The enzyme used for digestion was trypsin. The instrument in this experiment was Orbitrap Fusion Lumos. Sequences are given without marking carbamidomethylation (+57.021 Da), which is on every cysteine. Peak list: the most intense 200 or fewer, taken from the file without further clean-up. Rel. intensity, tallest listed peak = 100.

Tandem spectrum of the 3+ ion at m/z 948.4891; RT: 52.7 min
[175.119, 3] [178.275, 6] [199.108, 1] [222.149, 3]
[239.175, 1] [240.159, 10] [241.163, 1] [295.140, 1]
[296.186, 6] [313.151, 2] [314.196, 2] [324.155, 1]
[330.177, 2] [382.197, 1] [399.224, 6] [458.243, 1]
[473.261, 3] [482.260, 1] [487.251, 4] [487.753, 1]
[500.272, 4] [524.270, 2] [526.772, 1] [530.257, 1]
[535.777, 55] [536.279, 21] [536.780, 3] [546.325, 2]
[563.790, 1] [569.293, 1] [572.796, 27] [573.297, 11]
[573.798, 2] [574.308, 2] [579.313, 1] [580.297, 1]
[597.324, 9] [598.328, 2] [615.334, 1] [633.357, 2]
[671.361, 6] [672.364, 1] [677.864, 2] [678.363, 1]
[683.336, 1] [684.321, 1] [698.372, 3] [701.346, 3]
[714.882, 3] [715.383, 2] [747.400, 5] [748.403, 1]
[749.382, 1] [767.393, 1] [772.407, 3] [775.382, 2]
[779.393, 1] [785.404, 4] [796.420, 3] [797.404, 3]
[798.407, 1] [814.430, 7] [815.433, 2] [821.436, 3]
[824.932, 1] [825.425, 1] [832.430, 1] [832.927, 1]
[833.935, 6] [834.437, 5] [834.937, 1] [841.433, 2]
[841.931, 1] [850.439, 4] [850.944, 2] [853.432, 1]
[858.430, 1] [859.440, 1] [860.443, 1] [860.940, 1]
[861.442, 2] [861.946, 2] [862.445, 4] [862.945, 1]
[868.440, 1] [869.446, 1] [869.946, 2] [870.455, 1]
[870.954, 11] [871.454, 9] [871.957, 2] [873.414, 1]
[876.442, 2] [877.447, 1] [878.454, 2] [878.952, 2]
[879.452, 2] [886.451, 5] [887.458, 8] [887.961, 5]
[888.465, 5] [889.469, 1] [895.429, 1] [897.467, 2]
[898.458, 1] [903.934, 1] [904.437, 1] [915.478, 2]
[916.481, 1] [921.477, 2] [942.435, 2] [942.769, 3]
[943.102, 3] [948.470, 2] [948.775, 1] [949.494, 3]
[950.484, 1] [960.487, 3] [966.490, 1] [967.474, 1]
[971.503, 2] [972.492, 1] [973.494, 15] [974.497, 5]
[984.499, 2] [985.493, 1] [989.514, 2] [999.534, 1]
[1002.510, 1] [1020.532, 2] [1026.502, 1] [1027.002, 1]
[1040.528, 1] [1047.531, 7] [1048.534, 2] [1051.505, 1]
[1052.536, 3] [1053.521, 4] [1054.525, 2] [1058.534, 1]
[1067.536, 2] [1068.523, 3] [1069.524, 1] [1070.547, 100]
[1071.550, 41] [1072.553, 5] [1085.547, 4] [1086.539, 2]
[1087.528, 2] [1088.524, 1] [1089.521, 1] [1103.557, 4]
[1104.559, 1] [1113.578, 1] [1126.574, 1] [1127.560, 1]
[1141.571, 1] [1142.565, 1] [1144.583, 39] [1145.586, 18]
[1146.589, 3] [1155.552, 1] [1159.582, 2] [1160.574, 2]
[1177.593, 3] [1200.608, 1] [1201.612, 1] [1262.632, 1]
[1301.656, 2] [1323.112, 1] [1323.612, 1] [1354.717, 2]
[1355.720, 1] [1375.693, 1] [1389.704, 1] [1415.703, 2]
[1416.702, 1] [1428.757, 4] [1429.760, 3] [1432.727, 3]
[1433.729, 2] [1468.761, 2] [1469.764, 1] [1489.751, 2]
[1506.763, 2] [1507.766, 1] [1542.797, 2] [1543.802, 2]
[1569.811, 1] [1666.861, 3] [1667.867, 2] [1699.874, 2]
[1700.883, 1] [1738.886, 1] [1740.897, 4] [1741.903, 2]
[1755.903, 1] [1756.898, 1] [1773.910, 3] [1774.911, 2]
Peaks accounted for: no ion series assigned
Possible identities: unidentified